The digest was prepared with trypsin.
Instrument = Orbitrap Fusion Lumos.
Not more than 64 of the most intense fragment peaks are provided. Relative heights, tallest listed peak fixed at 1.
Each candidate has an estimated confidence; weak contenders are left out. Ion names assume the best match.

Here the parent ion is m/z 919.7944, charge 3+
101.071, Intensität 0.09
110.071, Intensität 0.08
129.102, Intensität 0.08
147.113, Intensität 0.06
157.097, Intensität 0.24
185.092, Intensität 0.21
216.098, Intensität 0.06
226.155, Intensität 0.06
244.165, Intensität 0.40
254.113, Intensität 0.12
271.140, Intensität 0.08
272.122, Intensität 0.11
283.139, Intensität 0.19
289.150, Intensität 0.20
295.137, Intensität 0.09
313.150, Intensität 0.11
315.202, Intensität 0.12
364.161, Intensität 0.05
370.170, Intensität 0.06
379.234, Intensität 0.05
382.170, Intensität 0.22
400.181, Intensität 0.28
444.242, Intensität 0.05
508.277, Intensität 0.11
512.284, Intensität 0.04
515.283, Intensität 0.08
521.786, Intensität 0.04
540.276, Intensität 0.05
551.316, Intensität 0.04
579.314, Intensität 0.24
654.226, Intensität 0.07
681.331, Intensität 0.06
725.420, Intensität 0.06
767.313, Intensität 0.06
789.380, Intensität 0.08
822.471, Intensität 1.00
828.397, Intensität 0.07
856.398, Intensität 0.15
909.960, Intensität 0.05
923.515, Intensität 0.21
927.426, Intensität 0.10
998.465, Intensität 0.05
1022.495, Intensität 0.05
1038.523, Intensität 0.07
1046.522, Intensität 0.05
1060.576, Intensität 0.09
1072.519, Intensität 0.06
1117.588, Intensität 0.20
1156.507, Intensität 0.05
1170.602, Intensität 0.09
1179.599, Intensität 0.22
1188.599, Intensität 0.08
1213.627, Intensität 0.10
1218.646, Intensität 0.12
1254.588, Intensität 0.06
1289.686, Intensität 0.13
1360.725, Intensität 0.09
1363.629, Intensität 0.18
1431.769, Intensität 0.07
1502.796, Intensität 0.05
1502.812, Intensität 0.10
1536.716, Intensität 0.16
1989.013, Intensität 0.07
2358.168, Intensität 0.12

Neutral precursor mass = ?
Subtract 1.00728 from the m/z and multiply the result by 3: 2756.361 Da.

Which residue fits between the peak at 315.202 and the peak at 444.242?
The gap equals 129.040 and corresponds to glutamate (E), which has a residue mass of 129.043.

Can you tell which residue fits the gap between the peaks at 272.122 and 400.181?
Spacing 128.059 -> glutamine (Q), residue mass 128.059.

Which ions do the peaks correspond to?
imm(Q) at 101.07, imm(H) at 110.07, y1-H2O at 129.10, y1 at 147.11, a2 at 157.10, b2 at 185.09, internal SQ at 216.10, y2-H2O at 226.16, y2 at 244.17, b3-H2O at 254.11, b3 at 272.12, internal QPG at 283.14, internal PSQ-H2O at 295.14, internal PSQ at 313.15, y3 at 315.20, internal SQPG at 370.17, internal PPLA at 379.23, b4-H2O at 382.17, b4 at 400.18, y4 at 444.24, internal PPLAE at 508.28, y5 at 515.28, y10-H2O²⁺ at 521.79, internal PGQSGL at 540.28, internal PPLAEA at 579.31, y7 at 725.42, y8 at 822.47, y19²⁺ at 909.96, y9 at 923.52, y22²⁺ at 1038.52, y10 at 1060.58, y11 at 1117.59, b12 at 1156.51, y25-H2O²⁺ at 1170.60, y25²⁺ at 1179.60, y12 at 1218.65, y13 at 1289.69, y14 at 1360.73, y15 at 1431.77, y16 at 1502.80, y21 at 1989.01, y25 at 2358.17

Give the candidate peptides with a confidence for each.
SPSQPGQSGLC(cam)GVAAAATGHTPPLAEAPK, 0.99

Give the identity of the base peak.
m/z 822.471 corresponds to y8, i.e. the last 8 residues (PPLAEAPK), charge 1+.

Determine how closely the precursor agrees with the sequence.
The calculated m/z equals 919.7923; accordingly, the error equals +2.2 ppm.

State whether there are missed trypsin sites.
No.

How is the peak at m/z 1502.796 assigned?
The annotation at m/z 1502.796 is y16, which stands for the last 16 residues (AAAATGHTPPLAEAPK), charge 1+.